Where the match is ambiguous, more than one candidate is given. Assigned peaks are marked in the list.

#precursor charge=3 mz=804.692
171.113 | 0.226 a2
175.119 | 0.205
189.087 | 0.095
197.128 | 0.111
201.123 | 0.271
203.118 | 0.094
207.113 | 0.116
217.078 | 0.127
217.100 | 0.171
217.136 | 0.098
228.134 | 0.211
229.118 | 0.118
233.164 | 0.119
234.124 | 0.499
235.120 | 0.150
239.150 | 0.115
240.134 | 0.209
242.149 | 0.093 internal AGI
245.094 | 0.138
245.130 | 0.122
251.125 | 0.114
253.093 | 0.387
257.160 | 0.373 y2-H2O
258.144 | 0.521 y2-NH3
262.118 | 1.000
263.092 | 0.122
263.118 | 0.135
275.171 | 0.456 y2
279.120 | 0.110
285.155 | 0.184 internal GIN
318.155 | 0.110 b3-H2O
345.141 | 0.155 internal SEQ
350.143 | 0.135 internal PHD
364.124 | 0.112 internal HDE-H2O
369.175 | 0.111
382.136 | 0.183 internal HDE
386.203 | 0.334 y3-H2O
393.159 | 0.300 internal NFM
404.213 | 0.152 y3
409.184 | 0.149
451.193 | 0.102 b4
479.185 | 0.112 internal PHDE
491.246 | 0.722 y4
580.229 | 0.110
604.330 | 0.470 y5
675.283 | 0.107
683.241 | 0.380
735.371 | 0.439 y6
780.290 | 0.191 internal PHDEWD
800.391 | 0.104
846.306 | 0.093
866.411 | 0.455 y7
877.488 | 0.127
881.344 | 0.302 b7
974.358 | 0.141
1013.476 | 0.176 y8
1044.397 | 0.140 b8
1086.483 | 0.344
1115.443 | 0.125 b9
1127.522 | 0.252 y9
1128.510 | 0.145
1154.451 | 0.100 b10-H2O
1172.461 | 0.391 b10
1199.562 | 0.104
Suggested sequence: TPHDEWDYAGINFMMLSEQK (0.99)
PTMs: none
Calculated mass: 2411.0562 Da
Bond coverage: 13 of 19

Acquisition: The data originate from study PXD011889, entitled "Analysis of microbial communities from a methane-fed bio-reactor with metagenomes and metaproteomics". Urea lysis with sonication, reduction/alkylation, two-step trypsin digestion, high-pH reverse-phase fractionation pooled into four fractions; nanoLC (EASY-nLC 1000) C18 gradient, NSI, Q Exactive Plus data-dependent MS/MS (top 20). Experimental condition: organism: bioreactor microbial community (Methylocystis, Pseudoxanthomonas, Meiothermus); treatment: methane with selenate as electron acceptor. Protein cleavage by trypsin. Instrument: Q Exactive Plus, HCD.